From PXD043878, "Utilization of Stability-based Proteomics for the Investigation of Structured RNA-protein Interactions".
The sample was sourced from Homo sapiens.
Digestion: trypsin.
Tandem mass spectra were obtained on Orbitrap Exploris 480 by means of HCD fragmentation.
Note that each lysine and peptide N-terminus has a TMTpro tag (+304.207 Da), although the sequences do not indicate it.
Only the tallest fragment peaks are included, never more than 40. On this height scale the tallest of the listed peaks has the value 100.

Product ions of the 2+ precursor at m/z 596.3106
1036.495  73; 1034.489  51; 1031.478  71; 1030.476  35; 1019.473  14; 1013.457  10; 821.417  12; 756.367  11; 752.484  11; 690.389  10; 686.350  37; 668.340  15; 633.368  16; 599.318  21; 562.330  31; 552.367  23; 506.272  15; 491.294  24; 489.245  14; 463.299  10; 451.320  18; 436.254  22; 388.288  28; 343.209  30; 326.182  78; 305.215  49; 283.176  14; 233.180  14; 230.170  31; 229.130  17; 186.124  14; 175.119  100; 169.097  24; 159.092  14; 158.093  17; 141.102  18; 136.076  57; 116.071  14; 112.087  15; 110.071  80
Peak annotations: 175.119 is y1 +R; 343.209 is y3 +PA; 506.272 is y4 +Y; 756.367 is y6 +YS; 436.254 is b1 +M; 599.318 is b2 +Y; 686.350 is b3 +S; 158.093 is y1-17; 229.130 is y2-17; 326.182 is y3-17; 489.245 is y4-17; 668.340 is b3-18; 112.087 is imm R-17; 136.076 is imm Y; 305.215 is intact tag
Leading candidate: MYSYPAR, confident
Modifications: only the fixed ones
Precursor error: -1.0 ppm
Explained intensity: 43%
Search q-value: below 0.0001
Taxon: Homo sapiens
Residues the ladder does not order: P5-A6